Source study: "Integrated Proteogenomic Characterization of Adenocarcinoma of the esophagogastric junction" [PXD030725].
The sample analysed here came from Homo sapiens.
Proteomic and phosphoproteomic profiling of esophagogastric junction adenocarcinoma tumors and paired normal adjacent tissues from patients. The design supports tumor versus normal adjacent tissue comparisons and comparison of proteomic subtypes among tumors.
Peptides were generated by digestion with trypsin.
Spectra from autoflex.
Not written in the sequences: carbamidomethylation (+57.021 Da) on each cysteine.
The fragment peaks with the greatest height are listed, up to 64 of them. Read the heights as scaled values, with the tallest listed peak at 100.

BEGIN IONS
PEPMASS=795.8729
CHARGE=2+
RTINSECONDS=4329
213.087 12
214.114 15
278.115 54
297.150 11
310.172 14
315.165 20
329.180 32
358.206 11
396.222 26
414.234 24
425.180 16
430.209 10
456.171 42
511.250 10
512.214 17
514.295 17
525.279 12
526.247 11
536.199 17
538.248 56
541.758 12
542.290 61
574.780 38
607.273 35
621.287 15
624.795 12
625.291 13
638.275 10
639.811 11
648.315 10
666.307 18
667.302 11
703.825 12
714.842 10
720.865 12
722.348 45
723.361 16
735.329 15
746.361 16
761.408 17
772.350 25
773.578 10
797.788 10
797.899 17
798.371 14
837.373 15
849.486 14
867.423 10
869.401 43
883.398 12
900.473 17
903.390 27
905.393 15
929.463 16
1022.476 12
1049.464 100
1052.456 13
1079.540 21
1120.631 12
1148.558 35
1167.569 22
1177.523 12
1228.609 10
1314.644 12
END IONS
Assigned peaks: 213.087 (internal PD) | 214.114 (b2) | 278.115 (y2) | 297.150 (b3-H2O) | 315.165 (b3) | 329.180 (internal TVQ) | 396.222 (b4-H2O) | 414.234 (b4) | 425.180 (y3) | 456.171 (internal QPDD) | 512.214 (y4) | 514.295 (a5) | 538.248 (internal PDDPI) | 542.290 (b5) | 625.291 (y5) | 722.348 (y6) | 837.373 (y7) | 869.401 (b8) | 1049.464 (y9) | 1079.540 (b10) | 1148.558 (b11-H2O) | 1177.523 (y10)
Match: NVTVQPDDPISFMQ (0.99)
Modified residues: none; Formula: C69H107N17O24S; Precursor mass error: -5.2 ppm; Matched intensity: 52%; Backbone bonds with an ion: 10 of 13; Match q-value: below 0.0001; From protein: Coatomer subunit beta (COPB1, P53618); Precursor neutral mass: 1589.731 Da; Termini: one end was not made by the enzyme